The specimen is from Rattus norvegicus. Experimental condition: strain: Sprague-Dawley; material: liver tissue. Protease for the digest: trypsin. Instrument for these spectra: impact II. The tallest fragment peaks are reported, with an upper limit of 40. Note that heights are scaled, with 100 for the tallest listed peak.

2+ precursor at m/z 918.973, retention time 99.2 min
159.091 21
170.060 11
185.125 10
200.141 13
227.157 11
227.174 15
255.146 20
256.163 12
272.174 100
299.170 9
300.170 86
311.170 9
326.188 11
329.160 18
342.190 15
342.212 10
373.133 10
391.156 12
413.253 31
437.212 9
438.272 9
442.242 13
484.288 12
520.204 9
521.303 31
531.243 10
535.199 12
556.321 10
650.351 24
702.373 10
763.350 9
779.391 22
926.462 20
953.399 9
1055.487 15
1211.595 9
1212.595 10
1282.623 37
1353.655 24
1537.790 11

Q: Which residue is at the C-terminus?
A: That is lysine (K).

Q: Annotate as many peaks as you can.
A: a2 = 272.174, b2 = 300.170, y11 = 1282.623, b3 = 413.253, y4 = 521.303, y12 = 1353.655, y5 = 650.351, y6 = 779.391, W immonium = 159.091, y7 = 926.462, internal LL = 227.174, y8 = 1055.487, internal LAA = 256.163, internal EFEE = 535.199, b4 = 484.288, y14 = 1537.790, internal EEN = 373.133, y10 13C = 1212.595, y10 = 1211.595, internal FEEN = 520.204, internal AAGV = 299.170

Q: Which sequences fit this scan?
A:
1. WLLAAAGVEFEENFLK, secure